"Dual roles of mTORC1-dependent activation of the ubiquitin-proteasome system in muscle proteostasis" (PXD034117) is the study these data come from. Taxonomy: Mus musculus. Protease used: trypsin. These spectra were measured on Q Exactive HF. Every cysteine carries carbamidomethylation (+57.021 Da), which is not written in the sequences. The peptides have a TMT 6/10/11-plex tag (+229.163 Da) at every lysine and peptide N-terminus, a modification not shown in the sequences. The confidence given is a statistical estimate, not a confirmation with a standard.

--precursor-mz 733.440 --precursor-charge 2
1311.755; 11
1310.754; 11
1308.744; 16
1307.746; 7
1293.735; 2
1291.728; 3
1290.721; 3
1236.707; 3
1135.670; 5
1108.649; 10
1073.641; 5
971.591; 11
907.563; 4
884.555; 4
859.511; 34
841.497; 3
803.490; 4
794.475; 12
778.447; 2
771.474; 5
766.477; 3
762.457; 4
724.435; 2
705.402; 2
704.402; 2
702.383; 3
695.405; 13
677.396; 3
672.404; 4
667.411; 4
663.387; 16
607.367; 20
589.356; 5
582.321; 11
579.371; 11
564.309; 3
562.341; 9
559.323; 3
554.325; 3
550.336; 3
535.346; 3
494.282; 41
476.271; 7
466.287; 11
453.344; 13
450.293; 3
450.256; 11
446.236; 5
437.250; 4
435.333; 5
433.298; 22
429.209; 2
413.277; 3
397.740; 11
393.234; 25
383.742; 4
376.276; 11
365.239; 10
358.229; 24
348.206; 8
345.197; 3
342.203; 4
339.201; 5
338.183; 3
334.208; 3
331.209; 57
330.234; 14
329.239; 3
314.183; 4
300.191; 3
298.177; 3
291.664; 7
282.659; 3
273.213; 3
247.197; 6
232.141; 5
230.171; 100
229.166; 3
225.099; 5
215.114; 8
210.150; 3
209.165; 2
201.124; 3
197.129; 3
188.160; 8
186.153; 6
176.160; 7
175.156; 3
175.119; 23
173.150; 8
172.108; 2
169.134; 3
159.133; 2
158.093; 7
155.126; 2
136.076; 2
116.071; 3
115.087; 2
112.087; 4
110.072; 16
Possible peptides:
- QHSLVLLDVGR (prob. 99%)
Chemical formula: C62[13C]4H113N18[15N]O18
Monoisotopic mass: 1464.8616 Da
Share of listed intensity explained: 47%
Backbone bonds with an ion: 10 of 10
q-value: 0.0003
Protein: Obscurin (Obscn, A2AAJ9)
Residues: 6380-6390
Observed mass: 1464.865 Da
Stretches of unproven order: none
Assignments:
175.119  y(1)
232.141  y(2)
331.209  y(3)
446.236  y(4)
559.323  y(5)
672.404  y(6)
771.474  y(7)
884.555  y(8)
971.591  y(9)
1108.649  y(10)
358.229  b(1)
582.321  b(3)
695.405  b(4)
794.475  b(5)
397.740  b(5)++
907.563  b(6)
1135.670  b(8)
158.093  y(1)-NH3
215.114  y(2)-NH3
314.183  y(3)-NH3
429.209  y(4)-NH3
564.309  b(3)-H2O
677.396  b(4)-H2O
330.234  a(1)
554.325  a(3)
667.411  a(4)
766.477  a(5)
724.435  prec-H2O++
300.191  SLV internal
338.183  HSL internal
342.203  LLD internal
413.277  SLVL internal
437.250  HSLV internal
110.072  Imm-H
112.087  Imm-R-NH3
230.171  tag ion